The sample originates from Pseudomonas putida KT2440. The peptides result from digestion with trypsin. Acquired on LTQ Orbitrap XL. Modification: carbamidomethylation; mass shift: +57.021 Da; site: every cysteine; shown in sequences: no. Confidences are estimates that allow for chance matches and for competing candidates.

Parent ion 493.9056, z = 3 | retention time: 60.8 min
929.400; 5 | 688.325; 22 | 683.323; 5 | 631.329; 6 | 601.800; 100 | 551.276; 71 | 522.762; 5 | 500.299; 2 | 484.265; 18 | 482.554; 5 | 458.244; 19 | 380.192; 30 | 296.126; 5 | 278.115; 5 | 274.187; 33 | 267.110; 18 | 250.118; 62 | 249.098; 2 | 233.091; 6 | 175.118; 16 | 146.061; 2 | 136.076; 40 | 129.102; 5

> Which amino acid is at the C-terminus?
R, arginine.

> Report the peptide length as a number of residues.
The peptide has 13 residues.

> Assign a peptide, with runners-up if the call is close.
{"NYTGEAGRPMEVR": "99%"}

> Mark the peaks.
136.076 -> imm. Y | 175.118 -> y1+ | 250.118 -> a2+ | 274.187 -> y2+ | 278.115 -> b2+ | 458.244 -> y8++ | 522.762 -> y9++ | 551.276 -> y10++ | 601.800 -> y11++ | 631.329 -> y5+ | 929.400 -> b9-NH3+